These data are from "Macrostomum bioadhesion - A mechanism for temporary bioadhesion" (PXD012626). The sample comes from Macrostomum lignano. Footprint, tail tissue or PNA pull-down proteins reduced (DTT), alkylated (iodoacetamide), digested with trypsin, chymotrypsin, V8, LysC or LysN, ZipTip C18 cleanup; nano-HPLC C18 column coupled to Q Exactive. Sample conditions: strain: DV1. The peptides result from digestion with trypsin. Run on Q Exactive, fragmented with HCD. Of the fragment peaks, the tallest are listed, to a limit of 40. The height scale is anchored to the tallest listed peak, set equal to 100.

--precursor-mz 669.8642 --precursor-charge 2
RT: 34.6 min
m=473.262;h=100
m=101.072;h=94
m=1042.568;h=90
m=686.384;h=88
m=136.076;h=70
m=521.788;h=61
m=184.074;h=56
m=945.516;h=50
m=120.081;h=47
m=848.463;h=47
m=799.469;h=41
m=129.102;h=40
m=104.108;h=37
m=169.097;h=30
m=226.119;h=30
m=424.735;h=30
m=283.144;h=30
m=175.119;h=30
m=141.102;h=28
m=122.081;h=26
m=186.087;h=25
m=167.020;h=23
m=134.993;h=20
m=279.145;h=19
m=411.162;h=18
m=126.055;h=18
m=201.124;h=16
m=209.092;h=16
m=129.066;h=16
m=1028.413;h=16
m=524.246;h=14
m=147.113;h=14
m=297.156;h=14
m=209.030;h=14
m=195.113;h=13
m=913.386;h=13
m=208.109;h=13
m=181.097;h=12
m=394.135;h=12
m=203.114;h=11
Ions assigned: 473.262 [y9(2+)] | 101.072 [Q immonium] | 1042.568 [y10] | 521.788 [y10(2+)] | 945.516 [y9] | 120.081 [F immonium] | 848.463 [y8] | 169.097 [b2] | 226.119 [int(PQ)] | 424.735 [y8(2+)] | 175.119 [y1] | 141.102 [a2] | 279.145 [b3-18] | 201.124 [int(TV)] | 297.156 [b3] | 195.113 [int(PP)]
Candidate: APQPPPGFTVTAR - 0.90
Modified residues: none
Intensity explained: 52%
Bond coverage: 5 of 12
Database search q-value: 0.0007